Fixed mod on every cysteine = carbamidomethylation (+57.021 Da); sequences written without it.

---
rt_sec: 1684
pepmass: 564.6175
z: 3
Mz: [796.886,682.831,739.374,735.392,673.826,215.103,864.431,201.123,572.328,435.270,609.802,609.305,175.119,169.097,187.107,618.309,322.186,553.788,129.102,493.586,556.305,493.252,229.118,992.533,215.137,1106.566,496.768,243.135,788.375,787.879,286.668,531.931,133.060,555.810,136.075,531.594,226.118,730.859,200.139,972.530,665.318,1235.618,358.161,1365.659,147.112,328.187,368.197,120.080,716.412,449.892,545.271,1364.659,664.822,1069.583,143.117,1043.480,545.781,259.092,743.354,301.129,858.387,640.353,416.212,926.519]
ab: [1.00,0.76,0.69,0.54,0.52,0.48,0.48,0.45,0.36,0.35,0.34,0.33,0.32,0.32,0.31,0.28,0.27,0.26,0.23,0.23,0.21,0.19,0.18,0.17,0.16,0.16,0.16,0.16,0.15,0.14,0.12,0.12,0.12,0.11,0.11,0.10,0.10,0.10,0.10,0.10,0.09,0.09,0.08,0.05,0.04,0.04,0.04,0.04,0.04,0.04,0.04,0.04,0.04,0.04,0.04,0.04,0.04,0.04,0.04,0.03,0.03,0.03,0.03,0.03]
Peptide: VDIEENKEYHLFR
Confidence in the match: confident, 99%
Modified residues: none
Chemical formula: C76H114N20O24
Monoisotopic mass: 1690.8315 Da
Precursor error: -0.5 ppm
Intensity explained: 85%
Bond coverage: 12 of 12
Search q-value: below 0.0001
Annotation: 120.080: immonium F | 136.075: immonium Y | 175.119: y1 | 187.107: a2 | 201.123: internal DI-CO | 215.103: b2 | 215.137: internal IE-CO | 229.118: internal DI | 243.135: internal IE | 259.092: internal EE | 286.668: y4++ | 301.129: internal YH | 322.186: y2 | 328.187: b3 | 358.161: internal DIE | 368.197: y5++ | 435.270: y3 | 493.252: y11+++ | 493.586: y11+++ isotope | 496.768: y7++ | 531.594: y12+++ | 531.931: y12+++ isotope | 545.271: y8-NH3++ | 553.788: y8++ | 572.328: y4 | 609.305: y9-H2O++ | 609.802: y9-NH3++ | 618.309: y9++ | 673.826: y10-H2O++ | 682.831: y10++ | 730.859: y11-NH3++ | 735.392: y5 | 739.374: y11++ | 787.879: y12-H2O++ | 788.375: y12-NH3++ | 796.886: y12++ | 864.431: y6 | 992.533: y7 | 1106.566: y8 | 1235.618: y9 | 1364.659: y10 | 1365.659: y10 isotope

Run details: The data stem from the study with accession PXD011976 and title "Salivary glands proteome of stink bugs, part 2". Sample origin: Nezara viridula. Salivary glands from four mature females dissected, crushed and sonicated in extraction buffer; reduced, alkylated, cleaned up with a 2D Clean-Up Kit, digested in solution with trypsin; LC-MS/MS on Q Exactive Plus, positive ion mode. Experimental condition: material: salivary glands; sex and stage: mature female; extract: soluble protein extract, trypsin digest. Digestion of the proteins employed trypsin. The peptides were measured on Q Exactive Plus.